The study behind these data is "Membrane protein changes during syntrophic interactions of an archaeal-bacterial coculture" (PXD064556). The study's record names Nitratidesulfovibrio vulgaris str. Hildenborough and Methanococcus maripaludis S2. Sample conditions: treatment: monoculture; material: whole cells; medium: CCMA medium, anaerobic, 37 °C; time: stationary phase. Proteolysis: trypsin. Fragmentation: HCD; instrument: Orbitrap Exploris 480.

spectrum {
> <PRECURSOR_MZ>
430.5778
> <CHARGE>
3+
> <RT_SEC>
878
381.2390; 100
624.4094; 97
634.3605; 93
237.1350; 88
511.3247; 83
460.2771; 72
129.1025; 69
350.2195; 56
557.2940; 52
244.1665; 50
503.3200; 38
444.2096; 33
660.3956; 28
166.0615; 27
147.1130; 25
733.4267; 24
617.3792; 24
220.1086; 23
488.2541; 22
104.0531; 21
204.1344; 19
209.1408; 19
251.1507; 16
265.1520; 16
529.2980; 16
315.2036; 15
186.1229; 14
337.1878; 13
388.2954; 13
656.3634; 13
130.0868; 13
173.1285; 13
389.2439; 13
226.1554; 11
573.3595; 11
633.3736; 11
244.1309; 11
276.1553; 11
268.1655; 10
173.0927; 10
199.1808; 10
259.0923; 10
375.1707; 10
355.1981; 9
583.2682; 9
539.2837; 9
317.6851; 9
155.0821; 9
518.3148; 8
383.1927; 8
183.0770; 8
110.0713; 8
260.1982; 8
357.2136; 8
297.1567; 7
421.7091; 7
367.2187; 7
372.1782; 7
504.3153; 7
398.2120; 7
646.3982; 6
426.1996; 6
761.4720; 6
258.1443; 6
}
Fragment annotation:
y1: 147.1130
y2: 260.1982
y3: 388.2954
y4: 503.3200
y5: 634.3605
y5^2: 317.6851
y6: 733.4267
y6^2: 367.2187
b2: 186.1229
b4: 444.2096
b5: 557.2940
b6: 656.3634
y1-H2O: 129.1025
y1-NH3: 130.0868
b3-H2O: 297.1567
b4-H2O: 426.1996
b5-H2O: 539.2837
a5: 529.2980
int. DKI: 357.2136
int. EEI: 372.1782
int. MDK: 375.1707
int. MDKI: 488.2541
Imm-M: 104.0531
Best candidate: GKEEIVMDKIK
Probability correct: 0.99
Runners-up: none in contention
Mods: none | Elemental formula: C56H100N14O18S | Calculated mass: 1288.7061 Da | Precursor error: +4.3 ppm | Explained intensity: 35% | Bonds covered: 8 of 10 | Neutral mass: 1288.712 Da | Order not shown by the fragments: G1-K2
Likely interfering peptide: VHLPVAPK/2 at m/z 430.77, with b2 237.1350, y2 244.1665, y3 315.2036, b3 350.2195, y5 511.3247, b6 617.3792, y6 624.4094, y7 761.4720